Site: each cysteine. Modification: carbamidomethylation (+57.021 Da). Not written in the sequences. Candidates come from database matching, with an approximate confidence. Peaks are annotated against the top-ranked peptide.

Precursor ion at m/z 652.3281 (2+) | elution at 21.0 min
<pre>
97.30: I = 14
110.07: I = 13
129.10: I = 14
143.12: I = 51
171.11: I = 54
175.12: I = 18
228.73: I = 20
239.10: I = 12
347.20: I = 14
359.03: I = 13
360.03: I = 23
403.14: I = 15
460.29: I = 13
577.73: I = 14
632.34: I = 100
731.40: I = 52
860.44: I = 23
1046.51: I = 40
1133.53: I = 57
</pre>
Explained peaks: 175.12 y_1; 347.20 y_3; 460.29 y_4; 632.34 y_6; 731.40 y_7; 860.44 y_8; 1046.51 y_10; 1133.53 y_11; 171.11 b_2; 143.12 a_2; 403.14 SGEE internal
Possible identities:
- VASGEEVGDITAR (confidence 99%)
Mods: none
Molecular formula: C53H90N16O22
Intensity explained: 78%
Bonds covered: 8 of 12
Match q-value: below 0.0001
Source protein: 3-phosphoshikimate 1-carboxyvinyltransferase (aroA, B8H6A8)
Protein's organism: Caulobacter vibrioides
Neutral mass: 1302.642 Da
Order taken from the database: V1-A2, G4-E5, G8-D9, T11-A12

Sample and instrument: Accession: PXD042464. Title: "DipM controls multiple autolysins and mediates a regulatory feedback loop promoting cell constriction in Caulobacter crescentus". The biological material was derived from Caulobacter vibrioides. Experimental condition: strain: NA1000 derivative; material: cells; extract: anti-FLAG co-immunoprecipitation after formaldehyde crosslinking. The protease here was trypsin. Peptides were fragmented with HCD and the spectra were recorded on Q Exactive Plus.